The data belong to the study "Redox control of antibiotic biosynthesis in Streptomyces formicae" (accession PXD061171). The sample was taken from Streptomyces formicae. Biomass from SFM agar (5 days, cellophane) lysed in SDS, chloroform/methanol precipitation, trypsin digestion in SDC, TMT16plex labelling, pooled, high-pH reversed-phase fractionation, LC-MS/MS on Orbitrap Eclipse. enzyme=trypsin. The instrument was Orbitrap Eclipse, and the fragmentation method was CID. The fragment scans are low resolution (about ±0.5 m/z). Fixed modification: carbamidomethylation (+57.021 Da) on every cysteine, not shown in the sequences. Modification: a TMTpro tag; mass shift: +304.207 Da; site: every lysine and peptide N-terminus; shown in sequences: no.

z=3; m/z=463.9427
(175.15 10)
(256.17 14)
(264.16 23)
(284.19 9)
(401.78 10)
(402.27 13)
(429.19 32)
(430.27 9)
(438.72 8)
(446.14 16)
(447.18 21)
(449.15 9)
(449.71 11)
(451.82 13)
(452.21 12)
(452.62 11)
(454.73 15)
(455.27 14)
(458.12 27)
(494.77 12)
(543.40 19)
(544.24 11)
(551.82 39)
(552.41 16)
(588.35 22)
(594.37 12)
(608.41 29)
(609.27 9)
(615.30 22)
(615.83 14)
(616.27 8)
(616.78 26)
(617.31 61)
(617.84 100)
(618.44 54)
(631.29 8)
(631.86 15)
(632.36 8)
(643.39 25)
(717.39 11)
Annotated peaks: y(1) 175.15, y(3) 402.27, y(5) 588.35, y(6) 717.39, b(4)++ 401.78, b(6)++ 494.77, b(7)++ 551.82, b(8)++ 608.41, prec-H2O+++ 458.12
Proposed peptide: RVLEGENLR, probability 0.99
PTMs: only the fixed ones | Precursor error: +0.2 ppm | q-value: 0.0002 | Organism: Streptomyces formicae | Observed mass: 1388.806 Da | Stretches of unproven order: R1-L3, G5-E6